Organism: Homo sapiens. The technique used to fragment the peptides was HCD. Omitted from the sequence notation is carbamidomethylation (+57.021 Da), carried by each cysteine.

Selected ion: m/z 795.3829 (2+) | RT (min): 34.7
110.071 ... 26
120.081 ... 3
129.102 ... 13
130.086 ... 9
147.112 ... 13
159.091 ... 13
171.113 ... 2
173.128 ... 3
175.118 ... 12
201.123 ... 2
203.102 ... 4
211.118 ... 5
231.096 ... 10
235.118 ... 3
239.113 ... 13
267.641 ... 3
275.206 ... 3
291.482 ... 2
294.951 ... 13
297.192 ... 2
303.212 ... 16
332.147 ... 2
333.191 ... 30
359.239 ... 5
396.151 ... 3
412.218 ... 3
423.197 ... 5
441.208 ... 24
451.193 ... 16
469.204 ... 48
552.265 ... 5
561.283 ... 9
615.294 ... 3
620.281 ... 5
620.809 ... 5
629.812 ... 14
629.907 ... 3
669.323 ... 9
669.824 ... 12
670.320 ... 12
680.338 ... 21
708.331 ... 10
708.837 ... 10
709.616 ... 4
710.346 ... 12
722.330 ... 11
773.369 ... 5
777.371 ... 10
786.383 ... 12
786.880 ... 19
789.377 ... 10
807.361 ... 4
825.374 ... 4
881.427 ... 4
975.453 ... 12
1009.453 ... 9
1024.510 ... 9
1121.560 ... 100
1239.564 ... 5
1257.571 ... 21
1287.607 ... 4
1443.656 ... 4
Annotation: y1 (147.112) | y2 (333.191) | y5 (710.346) | y6 (825.374) | y8 (1024.510) | y9 (1121.560) | y9^2 (561.283) | y10^2 (629.812) | y11^2 (680.338) | b2 (231.096) | b3 (332.147) | b4 (469.204) | b9 (1009.453) | b11 (1257.571) | b12 (1443.656) | b12^2 (722.330) | y1-H2O (129.102) | y1-NH3 (130.086) | y6-H2O (807.361) | y10-H2O^2 (620.809) | b4-H2O (451.193) | b11-H2O (1239.564) | b11-H2O^2 (620.281) | a2 (203.102) | a4 (441.208) | prec-H2O^2 (786.383) | internal TH-CO (211.118) | internal HP (235.118) | internal TH (239.113) | internal PAK (297.192) | internal PAKD (412.218) | immonium H (110.071) | immonium F (120.081) | immonium W (159.091) | prec-H2O^2 iso1 (786.880)
ID: TETHPAKDETFWK
Probability correct: 0.99
Lower-ranked matches: nothing close
Calculated monoisotopic mass: 1588.7522 Da | Precursor mass error: -0.6 ppm | Bonds covered: 9 of 12 | From protein: Protein TESPA1 (TESPA1, A2RU30) | Taxon: Homo sapiens | Observed mass: 1588.751 Da | Residues whose order the peaks leave open: T1-E2, A6-K7, T10-F11